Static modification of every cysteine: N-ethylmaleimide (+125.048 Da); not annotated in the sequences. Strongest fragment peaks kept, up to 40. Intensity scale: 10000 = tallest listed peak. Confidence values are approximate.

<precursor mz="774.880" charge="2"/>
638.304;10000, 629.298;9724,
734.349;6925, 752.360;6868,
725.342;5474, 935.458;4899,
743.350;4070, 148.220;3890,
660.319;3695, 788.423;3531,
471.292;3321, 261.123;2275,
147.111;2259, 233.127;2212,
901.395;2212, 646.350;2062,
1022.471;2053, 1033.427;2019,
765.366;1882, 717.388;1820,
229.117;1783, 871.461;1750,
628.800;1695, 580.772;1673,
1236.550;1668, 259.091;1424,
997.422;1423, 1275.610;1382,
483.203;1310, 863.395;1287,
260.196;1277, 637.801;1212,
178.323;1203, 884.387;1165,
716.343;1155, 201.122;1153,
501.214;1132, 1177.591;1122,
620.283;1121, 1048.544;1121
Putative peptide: ELEEIM[+15.9949]AASGDVIR 90%
Modifications: oxidation on M6
Chemical formula: C64H109N17O25S
Intensity explained: 17%
Bonds covered: 6 of 13
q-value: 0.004
Precursor neutral mass: 1547.745 Da
Residues whose order the peaks leave open: E1-E3, S9-R14
Ions assigned:
  935.458 y9
  788.423 y8
  646.350 y6
  717.388 y7
  871.461 y9-64
  483.203 b4-18
  501.214 b4
  1177.591 y11
  1048.544 y10

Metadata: Species in the dataset: Yarrowia lipolytica and Rhodotorula toruloides. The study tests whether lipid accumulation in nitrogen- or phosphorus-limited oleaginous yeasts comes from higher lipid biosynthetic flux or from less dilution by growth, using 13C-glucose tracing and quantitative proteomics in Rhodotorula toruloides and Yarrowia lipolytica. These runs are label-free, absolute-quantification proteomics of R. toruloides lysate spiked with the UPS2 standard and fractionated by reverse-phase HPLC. Recorded for this sample: strain: IFO0880; material: cells; method: label-free data-dependent acquisition, Orbitrap Fusion Lumos. Proteins were cut into peptides with trypsin. MS2 fragmentation method: HCD.